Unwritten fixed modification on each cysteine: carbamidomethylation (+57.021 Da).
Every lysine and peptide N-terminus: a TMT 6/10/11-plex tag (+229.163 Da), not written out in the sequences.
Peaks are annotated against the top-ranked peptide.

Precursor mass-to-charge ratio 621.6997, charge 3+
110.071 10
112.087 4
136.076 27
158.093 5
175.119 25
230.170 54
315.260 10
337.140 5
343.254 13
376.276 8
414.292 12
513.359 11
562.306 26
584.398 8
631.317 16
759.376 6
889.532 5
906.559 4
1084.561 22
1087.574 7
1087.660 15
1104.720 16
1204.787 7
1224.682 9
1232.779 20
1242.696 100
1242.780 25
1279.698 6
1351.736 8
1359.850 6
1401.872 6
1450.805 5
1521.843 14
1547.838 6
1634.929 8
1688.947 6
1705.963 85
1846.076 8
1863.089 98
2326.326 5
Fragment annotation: 175.119 -> y1 +R; 631.317 -> y6; 759.376 -> y7 +Q; 1279.698 -> y9 +YK; 343.254 -> b1 +L; 414.292 -> b2 +A; 513.359 -> b3 +V; 584.398 -> b4 +A; 1104.720 -> b6 +YK; 1232.779 -> b7 +Q; 158.093 -> y1-17; 315.260 -> a1; 1204.787 -> a7; 1863.089 -> parent; 112.087 -> R-17 immonium; 136.076 -> Y immonium; 230.170 -> cleaved tag
Suggested sequence: LAVAYKQPASNSR
How sure: 0.99
Mods: only the fixed ones; Chemical formula: C77[13C]8H141N21[15N]2O23; Calculated monoisotopic mass: 1862.0780 Da; Precursor mass error: -0.4 ppm; Matched intensity: 46%; Neutral mass: 1862.077 Da; Stretches of unproven order: Y5-K6, P8-S12

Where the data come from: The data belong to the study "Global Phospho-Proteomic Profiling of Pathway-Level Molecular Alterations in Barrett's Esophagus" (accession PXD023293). organism=Homo sapiens. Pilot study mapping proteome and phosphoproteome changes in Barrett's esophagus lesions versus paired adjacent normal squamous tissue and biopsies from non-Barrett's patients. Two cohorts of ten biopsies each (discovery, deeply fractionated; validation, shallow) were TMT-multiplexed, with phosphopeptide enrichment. The sample: material: esophageal biopsy; multiplexed: Barrett's esophagus, paired adjacent normal and non-Barrett's control biopsies. Cleaved with trypsin. The mass spectrometer used for acquisition was Q Exactive HF-X. The software merged each recognised isotope cluster into one peak at charge 1.